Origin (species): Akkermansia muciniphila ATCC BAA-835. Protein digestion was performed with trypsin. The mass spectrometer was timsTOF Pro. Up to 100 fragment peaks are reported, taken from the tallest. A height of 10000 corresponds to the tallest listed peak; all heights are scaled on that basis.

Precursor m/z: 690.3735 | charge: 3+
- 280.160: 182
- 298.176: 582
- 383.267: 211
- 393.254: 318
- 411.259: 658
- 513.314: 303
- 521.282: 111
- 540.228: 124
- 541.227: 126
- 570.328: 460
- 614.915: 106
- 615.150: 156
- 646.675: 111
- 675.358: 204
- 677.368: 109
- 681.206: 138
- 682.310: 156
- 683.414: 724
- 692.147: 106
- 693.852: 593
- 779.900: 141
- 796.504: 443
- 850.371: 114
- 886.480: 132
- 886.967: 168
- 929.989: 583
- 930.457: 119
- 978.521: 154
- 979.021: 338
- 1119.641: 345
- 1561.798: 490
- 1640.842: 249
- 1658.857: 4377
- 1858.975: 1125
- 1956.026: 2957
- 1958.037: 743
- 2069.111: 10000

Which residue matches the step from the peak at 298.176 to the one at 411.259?
Peak-to-peak difference 113.083; matches leucine or isoleucine (L/I), residue mass 113.084.

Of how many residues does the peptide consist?
It contains 18 residues.

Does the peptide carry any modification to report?
The answer is no.

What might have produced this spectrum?
IPSLPPDTEWHLIGPLQR
Certainty: 99%
Not ruled out: none in contention

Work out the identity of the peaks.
{"280.160": "b3-18", "298.176": "b3", "383.267": "a4", "393.254": "b4-18", "411.259": "b4", "513.314": "y4", "540.228": "int(PPDTE)", "570.328": "y5", "675.358": "y11(2+)", "683.414": "y6", "693.852": "b12(2+)", "796.504": "y7", "886.480": "y15(2+)", "929.989": "y16(2+)", "978.521": "y17(2+)", "979.021": "y17(2+) M+1", "1119.641": "y9", "1561.798": "y13", "1640.842": "y14-18", "1658.857": "y14", "1858.975": "y16", "1956.026": "y17", "2069.111": "prec"}

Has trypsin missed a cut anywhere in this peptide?
No missed cleavages.

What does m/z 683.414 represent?
The peak at m/z 683.414 belongs to y6, i.e. the last 6 residues (IGPLQR), charge 1+.